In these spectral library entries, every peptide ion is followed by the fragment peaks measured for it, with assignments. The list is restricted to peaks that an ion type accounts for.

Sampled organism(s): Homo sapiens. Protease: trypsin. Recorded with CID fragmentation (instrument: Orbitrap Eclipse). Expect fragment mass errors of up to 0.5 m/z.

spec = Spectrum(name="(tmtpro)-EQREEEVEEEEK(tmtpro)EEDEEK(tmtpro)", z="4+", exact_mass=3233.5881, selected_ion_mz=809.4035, mz_values=[434.25,451.30,488.83,553.43,580.44,691.43,709.44,731.89,757.98,796.29,824.45,843.03,887.02,934.68,1064.61,1130.09,1194.52], intensity_values=[418,362,203,199,359,360,972,275,464,166,351,1000,284,690,108,145,138], ion=["b1+","y1+","b5++","b6++","y2+","y3-H2O+","y3+","b9++","y7++","b10++","y4+","b15+++","y9++","y17+++","y6-H2O+","y13++","y14++"])
Conf.: high

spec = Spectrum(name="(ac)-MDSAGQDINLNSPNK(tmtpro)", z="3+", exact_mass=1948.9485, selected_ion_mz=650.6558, mz_values=[331.91,358.15,375.49,429.17,430.17,432.41,447.13,448.17,451.36,504.24,546.09,565.36,566.46,593.56,602.59,662.48,724.30,749.45,752.37,842.46,860.41,889.35,1087.53,1288.56], intensity_values=[1000,246,394,596,228,96,345,88,218,134,498,186,82,207,176,464,301,139,301,101,114,108,89,139], ion=["y3++","b3-H2O+","y4++","b4-H2O+","b4-H2O+ 13C","y5++","b4+","b4+ 13C","y1+","b5+","y7++","y2+","y2+ 13C","y8-H2O++","y8++","y3+","y10++","y4+","y11++","b8-H2O+","b8+","y14++","b10+","b12+"])
Conf.: high

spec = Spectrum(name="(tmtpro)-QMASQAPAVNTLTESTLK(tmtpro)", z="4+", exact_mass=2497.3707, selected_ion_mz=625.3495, mz_values=[318.32,361.87,425.94,451.43,452.48,461.41,564.49,565.50,595.07,635.40,636.38,665.55,702.52,722.55,752.59,759.02,780.69,789.72,809.67,825.24,850.51,921.52,922.51], intensity_values=[137,81,147,768,114,1000,438,65,60,118,24,42,23,46,22,22,200,794,30,79,54,207,54], ion=["b3++","b4++","b5++","y1+","y1+ 13C","b6++","y2+","y2+ 13C","b9++","b3+","b3+ 13C","y3+","b11++","b4+","y4+","b12++","y12-H2O++","y12++","b13++","y13++","b5+","b6+","b6+ 13C"])
Conf.: high

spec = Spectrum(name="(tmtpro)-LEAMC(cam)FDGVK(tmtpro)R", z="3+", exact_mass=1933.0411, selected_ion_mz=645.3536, mz_values=[382.26,418.31,547.32,590.37,607.46,618.43,694.48,746.56,749.38,758.87,763.51,764.54,878.65,880.51,909.49,1025.67,1171.63,1172.62,1185.63,1228.53], intensity_values=[1000,147,138,132,72,110,155,60,123,190,162,48,175,390,82,38,579,85,38,41], ion=["y4++","b1+","b2+","a3+ or y2-NH3+","y2+","b3+","y9++","y4-NH3+","b4+","y10++","y4+","y4+ 13C","y5+","b10++","b5+","y6+","b7+","b7+ 13C","y7+","b8+"])
Conf.: high